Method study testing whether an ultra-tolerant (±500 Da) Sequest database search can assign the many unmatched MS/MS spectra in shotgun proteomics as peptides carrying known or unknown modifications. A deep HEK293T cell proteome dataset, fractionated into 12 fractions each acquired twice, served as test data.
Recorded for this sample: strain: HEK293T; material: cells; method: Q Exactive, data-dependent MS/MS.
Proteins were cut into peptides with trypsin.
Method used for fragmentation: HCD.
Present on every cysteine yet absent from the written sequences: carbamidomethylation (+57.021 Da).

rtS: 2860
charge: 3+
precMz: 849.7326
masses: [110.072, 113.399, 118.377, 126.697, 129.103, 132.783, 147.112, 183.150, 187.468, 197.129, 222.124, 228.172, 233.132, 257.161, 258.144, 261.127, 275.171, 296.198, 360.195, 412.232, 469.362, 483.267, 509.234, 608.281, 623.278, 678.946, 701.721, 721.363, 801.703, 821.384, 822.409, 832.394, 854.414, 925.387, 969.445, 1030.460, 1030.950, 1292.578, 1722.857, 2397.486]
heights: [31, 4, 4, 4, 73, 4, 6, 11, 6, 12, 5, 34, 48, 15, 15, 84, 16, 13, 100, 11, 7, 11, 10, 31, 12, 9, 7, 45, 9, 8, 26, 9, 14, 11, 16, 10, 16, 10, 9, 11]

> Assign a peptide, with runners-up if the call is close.
M(ox)LVKPLPDSEEEGHDNQEAHQK (confident, 99%)

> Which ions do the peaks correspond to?
147.112 → y1
275.171 → y2
412.232 → y3
483.267 → y4
854.414 → y7
969.445 → y8
1292.578 → y11
925.387 → y16^2
1030.460 → y18^2
261.127 → b2
360.195 → b3
129.103 → y1-H2O
257.161 → y2-H2O
258.144 → y2-NH3
197.129 → b2-CH4SO
296.198 → b3-CH4SO
233.132 → a2
228.172 → internal VK
110.072 → Imm-H

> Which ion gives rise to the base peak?
The ion observed at m/z 360.195 is b3. It represents the first 3 residues (MLV), charge 1+.

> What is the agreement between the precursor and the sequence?
m/z (calc) = 849.7309; error = +2.1 ppm.